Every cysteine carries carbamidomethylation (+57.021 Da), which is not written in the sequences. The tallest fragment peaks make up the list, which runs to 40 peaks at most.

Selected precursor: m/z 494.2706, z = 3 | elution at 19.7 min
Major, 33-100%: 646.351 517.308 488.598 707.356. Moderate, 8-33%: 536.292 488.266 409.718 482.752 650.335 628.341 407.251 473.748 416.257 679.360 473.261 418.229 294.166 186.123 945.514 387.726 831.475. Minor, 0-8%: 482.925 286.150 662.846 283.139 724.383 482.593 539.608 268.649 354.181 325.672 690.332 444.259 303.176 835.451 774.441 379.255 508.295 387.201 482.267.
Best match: RHLENGKETLQR
Assignment confidence: firm
Other contenders: none in contention
Modified residues: none | Calculated mass: 1479.7906 Da | Matched intensity: 94% | Cleavages seen: 10 of 11 | Observed mass: 1479.790 Da | Order not fixed by the main ion series: Q11-R12
What each peak is: 186.123 is internal-GK; 268.649 is b(4)^2; 286.150 is y(2)-17; 294.166 is b(2); 303.176 is y(2); 325.672 is b(5)^2; 354.181 is b(6)^2; 379.255 is a(3); 387.726 is y(6)^2; 407.251 is b(3); 409.718 is b(7)-17^2; 416.257 is y(3); 418.229 is b(7)^2; 473.261 is y(8)^2; 473.748 is b(8)-18^2; 482.752 is b(8)^2; 488.266 is precursor-18^3; 488.598 is precursor-17^3; 508.295 is a(4); 517.308 is y(4); 536.292 is b(4); 628.341 is y(5)-18; 646.351 is y(5); 650.335 is b(5); 662.846 is y(11)^2; 679.360 is a(6); 690.332 is b(6)-17; 707.356 is b(6); 774.441 is y(6); 831.475 is y(7); 835.451 is b(7); 945.514 is y(8)

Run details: Taxonomy: Homo sapiens. Recorded for this sample: material: exosomes (extracellular vesicles) from AML blasts; clinical group: acute myeloid leukemia; method: LC-MS/MS, Q Exactive. Fragmentation = HCD.